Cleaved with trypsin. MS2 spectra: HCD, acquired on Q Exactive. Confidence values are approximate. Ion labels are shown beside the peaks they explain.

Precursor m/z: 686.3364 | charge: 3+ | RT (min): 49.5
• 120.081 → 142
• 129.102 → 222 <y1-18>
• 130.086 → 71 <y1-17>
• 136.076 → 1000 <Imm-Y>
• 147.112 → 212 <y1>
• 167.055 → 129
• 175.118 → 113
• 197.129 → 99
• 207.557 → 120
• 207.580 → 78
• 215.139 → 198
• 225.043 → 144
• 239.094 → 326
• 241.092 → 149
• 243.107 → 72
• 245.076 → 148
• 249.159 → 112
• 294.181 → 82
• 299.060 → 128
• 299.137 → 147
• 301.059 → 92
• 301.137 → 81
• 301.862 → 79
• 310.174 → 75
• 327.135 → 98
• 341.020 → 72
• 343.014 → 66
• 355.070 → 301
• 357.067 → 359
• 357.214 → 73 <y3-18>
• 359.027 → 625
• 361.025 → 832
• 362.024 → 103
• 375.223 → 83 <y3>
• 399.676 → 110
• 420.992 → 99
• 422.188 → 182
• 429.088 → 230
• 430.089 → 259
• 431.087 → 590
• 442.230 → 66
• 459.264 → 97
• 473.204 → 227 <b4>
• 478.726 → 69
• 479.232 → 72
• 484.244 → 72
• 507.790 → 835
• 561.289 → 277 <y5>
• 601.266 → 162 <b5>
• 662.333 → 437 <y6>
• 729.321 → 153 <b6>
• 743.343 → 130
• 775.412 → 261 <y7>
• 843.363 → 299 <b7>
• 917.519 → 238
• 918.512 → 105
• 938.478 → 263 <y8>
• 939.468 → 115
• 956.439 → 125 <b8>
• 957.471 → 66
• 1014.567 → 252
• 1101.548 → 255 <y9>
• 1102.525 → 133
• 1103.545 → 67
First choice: M[+15.9949]PEVQQNIYYITGES[+27.9949]LK (confidence 85%); something else (confidence 15%)
Molecular formula: C91H141N21O31S; Monoisotopic mass: 2055.9823 Da; Share of listed intensity explained: 32%; Backbone bonds with an ion: 11 of 16; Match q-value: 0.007; Residues whose order the peaks leave open: M1-V4, G13-E14, S15-L16